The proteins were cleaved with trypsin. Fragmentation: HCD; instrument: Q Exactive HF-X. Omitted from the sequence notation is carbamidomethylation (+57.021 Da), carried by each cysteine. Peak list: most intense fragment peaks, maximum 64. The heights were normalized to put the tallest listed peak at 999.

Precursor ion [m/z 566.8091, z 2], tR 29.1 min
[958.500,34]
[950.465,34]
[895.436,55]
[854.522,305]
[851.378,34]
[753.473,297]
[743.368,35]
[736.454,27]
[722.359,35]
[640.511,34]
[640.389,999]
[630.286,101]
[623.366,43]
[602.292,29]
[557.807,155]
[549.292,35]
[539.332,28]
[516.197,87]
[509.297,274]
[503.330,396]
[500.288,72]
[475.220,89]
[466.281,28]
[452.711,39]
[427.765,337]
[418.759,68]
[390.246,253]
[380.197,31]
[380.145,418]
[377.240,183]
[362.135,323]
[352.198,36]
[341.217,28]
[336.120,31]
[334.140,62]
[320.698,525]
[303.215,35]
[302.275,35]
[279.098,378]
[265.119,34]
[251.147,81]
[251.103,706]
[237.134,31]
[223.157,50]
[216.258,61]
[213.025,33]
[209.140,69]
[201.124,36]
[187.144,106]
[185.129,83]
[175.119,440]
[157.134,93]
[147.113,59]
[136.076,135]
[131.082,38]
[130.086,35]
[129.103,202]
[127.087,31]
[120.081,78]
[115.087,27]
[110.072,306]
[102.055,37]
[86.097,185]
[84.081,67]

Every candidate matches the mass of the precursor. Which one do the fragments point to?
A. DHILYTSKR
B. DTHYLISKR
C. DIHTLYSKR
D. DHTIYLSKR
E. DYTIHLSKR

It's E: DYTIHLSKR. Matched b and y ions by option: 6 for A, 8 for B, 6 for C, 8 for D and 16 for E.

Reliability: confident
Annotated peaks: 84.081 is imm K-NH3, 86.097 is imm L/I, 110.072 is imm H, 136.076 is imm Y, 175.119 is y1, 201.124 is int LS, 251.103 is a2, 265.119 is int YT, 279.098 is b2, 303.215 is y2, 320.698 is y5++, 352.198 is int TIH, 362.135 is b3-H2O, 377.240 is y6++, 380.145 is b3, 390.246 is y3, 418.759 is y7-H2O++, 427.765 is y7++, 466.281 is int HLSK, 475.220 is b4-H2O, 500.288 is y8-H2O++, 503.330 is y4, 509.297 is y8++, 557.807 is precursor-H2O++, 602.292 is a5, 623.366 is y5-NH3, 630.286 is b5, 640.389 is y5, 736.454 is y6-NH3, 743.368 is b6, 753.473 is y6, 854.522 is y7, 958.500 is b8